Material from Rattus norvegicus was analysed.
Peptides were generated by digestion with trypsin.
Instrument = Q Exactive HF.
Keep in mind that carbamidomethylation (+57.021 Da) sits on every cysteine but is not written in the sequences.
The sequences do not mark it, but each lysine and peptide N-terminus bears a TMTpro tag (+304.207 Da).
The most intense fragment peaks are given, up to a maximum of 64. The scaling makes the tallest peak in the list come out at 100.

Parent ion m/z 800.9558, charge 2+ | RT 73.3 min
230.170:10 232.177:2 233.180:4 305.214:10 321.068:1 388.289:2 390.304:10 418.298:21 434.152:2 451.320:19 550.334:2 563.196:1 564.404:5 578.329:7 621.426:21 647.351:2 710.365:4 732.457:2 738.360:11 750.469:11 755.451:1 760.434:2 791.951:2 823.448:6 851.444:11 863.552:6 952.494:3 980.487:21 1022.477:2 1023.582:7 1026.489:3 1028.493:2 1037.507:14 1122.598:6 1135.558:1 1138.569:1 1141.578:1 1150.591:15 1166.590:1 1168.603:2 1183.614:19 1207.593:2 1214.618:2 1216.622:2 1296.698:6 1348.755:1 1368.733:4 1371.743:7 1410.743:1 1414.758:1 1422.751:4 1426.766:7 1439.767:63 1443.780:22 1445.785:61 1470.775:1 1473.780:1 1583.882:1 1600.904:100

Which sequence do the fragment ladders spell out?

The precursor ion (m/z 800.9558, charge 2+) has a neutral mass of 1599.897 Da.

Beginning at water plus a proton (19.018), read the y ions from the C-terminus:
y1 451.320: +432.302 = K(+304.21)
y2 564.404: +113.084 = L/I
y3 621.426: +57.022 = G
y4 750.469: +129.043 = E
y5 863.552: +113.083 = L/I
y6 1023.582: +160.030 = C(+57.02)
y7 1183.614: +160.032 = C(+57.02)
Whole peptide (MH+) minus the last y ion: 417.29 = L/I with the terminal +304.21

For the b series, read from the N-terminus and start from a proton (1.007):
b1 418.298: +417.291 = L/I with the terminal +304.21
b2 578.329: +160.031 = C(+57.02)
b3 738.360: +160.031 = C(+57.02)
b4 851.444: +113.084 = L/I
b5 980.487: +129.043 = E
b6 1037.507: +57.020 = G
b7 1150.591: +113.084 = L/I
Last b -> MH+ - H2O (whole peptide): 432.30 = K(+304.21)

ICCLEGLK, calculated mass 1599.897 Da, is the peptide that was matched. These steps cannot tell L from I.

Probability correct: 99%
Assigned peaks: p at 1600.90 | b(5) at 980.49 | y(3) at 621.43 | b(1) at 418.30 | y(7) at 1183.61 | y(1) at 451.32 | b(7) at 1150.59 | b(6) at 1037.51 | y(4) at 750.47 | b(4) at 851.44 | b(3) at 738.36 | tag ion at 305.21 | a(1) at 390.30 | y(6) at 1023.58 | b(2) at 578.33 | y(5) at 863.55 | a(4) at 823.45 | a(7) at 1122.60 | y(2) at 564.40 | a(3) at 710.37 | a(5) at 952.49 | y(4)-H2O at 732.46 | p-H2O^2 at 791.95 | int. CCL at 434.15 | a(2) at 550.33 | int. CCLE at 563.20 | y(7)-NH3 at 1166.59